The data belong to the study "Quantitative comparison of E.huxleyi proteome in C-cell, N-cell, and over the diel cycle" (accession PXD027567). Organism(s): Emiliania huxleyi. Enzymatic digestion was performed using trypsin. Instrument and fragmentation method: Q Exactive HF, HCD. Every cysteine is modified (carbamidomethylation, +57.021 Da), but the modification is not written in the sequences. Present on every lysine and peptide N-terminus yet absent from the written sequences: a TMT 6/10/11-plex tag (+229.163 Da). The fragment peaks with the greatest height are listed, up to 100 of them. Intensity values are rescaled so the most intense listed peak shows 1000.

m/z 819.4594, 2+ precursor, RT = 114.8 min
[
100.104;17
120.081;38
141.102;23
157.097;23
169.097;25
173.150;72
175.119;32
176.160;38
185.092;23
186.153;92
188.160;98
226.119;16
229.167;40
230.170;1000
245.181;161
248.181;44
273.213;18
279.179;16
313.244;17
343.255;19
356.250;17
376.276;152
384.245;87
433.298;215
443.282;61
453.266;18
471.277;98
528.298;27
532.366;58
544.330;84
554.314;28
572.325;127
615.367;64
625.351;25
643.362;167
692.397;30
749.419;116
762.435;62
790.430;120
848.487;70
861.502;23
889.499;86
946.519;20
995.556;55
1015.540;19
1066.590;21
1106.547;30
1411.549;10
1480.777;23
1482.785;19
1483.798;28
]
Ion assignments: 120.081 Imm-F | 157.097 int(VG) | 230.170 whole tag | 356.250 a(2) | 376.276 y(1) | 384.245 b(2) | 433.298 y(2) | 443.282 a(3) | 453.266 b(3)-H2O | 471.277 b(3) | 532.366 y(3) | 544.330 a(4) | 554.314 b(4)-H2O | 572.325 b(4) | 615.367 a(5) | 625.351 b(5)-H2O | 643.362 b(5) | 692.397 y(4) | 749.419 y(5) | 762.435 a(6) | 790.430 b(6) | 848.487 y(6) | 861.502 a(7) | 889.499 b(7) | 946.519 b(8) | 995.556 y(7) | 1066.590 y(8) | 1106.547 b(9)
Candidate sequences:
#1 PGSTAFVGCVGK (prob. 0.99)
Mods: only the fixed ones
Formula: C67[13C]8H122N16[15N]2O20S
Bonds covered: 10 of 11
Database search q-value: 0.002
Source protein: Adenosine kinase (EMIHUDRAFT_434127, R1F2Z0)
Position in protein: 77-88
Order not shown by the fragments: P1-G2